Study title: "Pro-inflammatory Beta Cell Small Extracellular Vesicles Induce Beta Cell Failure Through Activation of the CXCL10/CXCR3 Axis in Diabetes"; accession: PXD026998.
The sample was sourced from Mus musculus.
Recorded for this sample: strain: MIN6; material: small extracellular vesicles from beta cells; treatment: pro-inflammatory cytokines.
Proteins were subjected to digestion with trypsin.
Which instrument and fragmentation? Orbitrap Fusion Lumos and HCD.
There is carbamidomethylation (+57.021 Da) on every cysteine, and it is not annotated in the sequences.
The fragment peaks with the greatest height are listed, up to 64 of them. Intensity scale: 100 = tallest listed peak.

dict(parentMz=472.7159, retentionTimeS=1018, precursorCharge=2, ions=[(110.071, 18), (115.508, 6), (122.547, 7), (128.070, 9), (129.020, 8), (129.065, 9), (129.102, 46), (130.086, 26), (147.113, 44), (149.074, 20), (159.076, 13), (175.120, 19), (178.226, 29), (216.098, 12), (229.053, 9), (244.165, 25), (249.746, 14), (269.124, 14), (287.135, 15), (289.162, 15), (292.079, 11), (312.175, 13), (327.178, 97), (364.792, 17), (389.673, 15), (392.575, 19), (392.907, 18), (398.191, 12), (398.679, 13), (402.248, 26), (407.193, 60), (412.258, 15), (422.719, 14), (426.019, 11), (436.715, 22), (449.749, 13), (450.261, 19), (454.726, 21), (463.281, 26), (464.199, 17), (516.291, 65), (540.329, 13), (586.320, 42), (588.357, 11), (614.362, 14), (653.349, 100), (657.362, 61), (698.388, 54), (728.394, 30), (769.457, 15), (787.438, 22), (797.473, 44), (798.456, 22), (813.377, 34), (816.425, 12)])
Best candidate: MCHNINR - 99%
Mods: only the fixed ones; Monoisotopic mass: 943.4116 Da; Explained intensity: 35%; Bonds covered: 6 of 6; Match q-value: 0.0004; Source protein: GMP synthase [glutamine-hydrolyzing] (Gmps, Q3THK7); Residues: 553-559; Species: Mus musculus; Stretches of unproven order: none
Matched peaks: Imm-H (110.071), y1 (175.120), y2 (289.162), b2 (292.079), y5(2+) (327.178), y6-NH3(2+) (398.679), y3 (402.248), y6(2+) (407.193), precursor-NH3(2+) (464.199), y4 (516.291), y5 (653.349), y6 (813.377)
Likely also present: GASAASSPAPK, charge 2, m/z 472.25; its peaks: b2 (129.065), y1 (147.113), b3 (216.098), y2 (244.165), b4 (287.135), y4 (412.258), y6 (586.320), y7 (657.362), y8 (728.394)